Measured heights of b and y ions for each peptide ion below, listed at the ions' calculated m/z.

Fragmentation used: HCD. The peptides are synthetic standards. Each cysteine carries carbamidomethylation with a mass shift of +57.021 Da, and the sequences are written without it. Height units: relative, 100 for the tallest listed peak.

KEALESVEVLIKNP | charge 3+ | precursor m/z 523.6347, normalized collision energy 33
<peaks>
(116.071;100) [y1]
(230.114;18) [y2]
(258.145;12) [b2]
(358.208;17) [y3]
(471.293;16) [y4]
(658.341;13) [b6]
(727.417;17) [b13^2]
(757.409;18) [b7]
(886.452;20) [b8]
(985.520;12) [b9]
</peaks>

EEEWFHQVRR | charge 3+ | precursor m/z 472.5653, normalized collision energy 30
<peaks>
(175.119;20) [y1]
(259.092;3) [b2]
(279.677;10) [y4^2]
(348.207;48) [y5^2]
(421.741;100) [y6^2]
(514.780;67) [y7^2]
(579.302;58) [y8^2]
(643.823;10) [y9^2]
</peaks>

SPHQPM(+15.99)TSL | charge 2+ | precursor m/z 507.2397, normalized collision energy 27
<peaks>
(110.071;3) [H immonium]
(132.102;45) [y1]
(185.092;10) [b2]
(219.134;100) [y2]
(274.135;5) [b5^2]
(320.182;28) [y3]
(322.151;14) [b3]
(347.652;40) [b6^2]
(398.176;33) [b7^2]
(441.692;45) [b8^2]
(450.210;57) [b4]
(467.217;6) [y4]
(547.262;6) [b5]
(564.270;33) [y5]
(692.328;3) [y6]
(694.298;67) [b6]
(795.345;61) [b7]
(829.387;5) [y7]
(882.377;44) [b8]
</peaks>

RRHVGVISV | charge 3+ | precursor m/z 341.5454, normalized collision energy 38
<peaks>
(118.086;43) [y1]
(157.108;3) [b2^2]
(205.118;21) [y2]
(225.638;14) [b3^2]
(275.172;14) [b4^2]
(303.683;100) [b5^2]
(313.210;8) [b2]
(318.202;2) [y3]
(353.217;34) [b6^2]
(409.759;4) [b7^2]
(450.268;3) [b3]
(549.337;2) [b4]
(606.358;16) [b5]
(705.427;9) [b6]
</peaks>

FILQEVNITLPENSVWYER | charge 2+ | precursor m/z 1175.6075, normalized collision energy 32
<peaks>
(175.119;7) [y1]
(261.160;20) [b2]
(304.162;4) [y2]
(374.244;7) [b3]
(467.225;8) [y3]
(502.302;7) [b4]
(631.345;14) [b5]
(653.304;12) [y4]
(730.413;9) [b6]
(752.373;3) [y5]
(839.405;4) [y6]
(844.456;8) [b7]
(953.448;7) [y7]
(957.540;10) [b8]
(1058.588;4) [b9]
(1082.490;2) [y8]
(1171.672;1) [b10]
(1179.543;100) [y9]
(1292.627;19) [y10]
(1393.675;36) [y11]
(1506.759;6) [y12]
(1620.802;9) [y13]
(1719.870;3) [y14]
</peaks>

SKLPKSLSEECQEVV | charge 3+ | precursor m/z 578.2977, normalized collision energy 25
<peaks>
(118.086;14) [y1]
(216.134;8) [b2]
(217.155;12) [y2]
(550.303;10) [b10^2]
(630.319;17) [b11^2]
(694.348;34) [b12^2]
(758.869;100) [b13^2]
(759.379;79) [y13^2]
(808.403;30) [b14^2]
</peaks>

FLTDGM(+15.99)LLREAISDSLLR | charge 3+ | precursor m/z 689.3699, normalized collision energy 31
<peaks>
(175.119;9) [y1]
(261.160;27) [b2]
(288.203;1) [y2]
(362.207;4) [b3]
(477.234;1) [b4]
(488.319;15) [y4]
(532.284;1) [b9^2]
(580.325;6) [y10^2]
(596.805;3) [b10^2]
(603.346;5) [y5]
(636.867;5) [y11^2]
(690.378;55) [y6]
(693.409;5) [y12^2]
(766.927;1) [y13^2]
(795.438;25) [y14^2]
(803.462;10) [y7]
(833.411;1) [b15^2]
(852.951;23) [y15^2]
(874.499;4) [y8]
(903.475;100) [y16^2]
(907.459;3) [b8]
(960.017;12) [y17^2]
</peaks>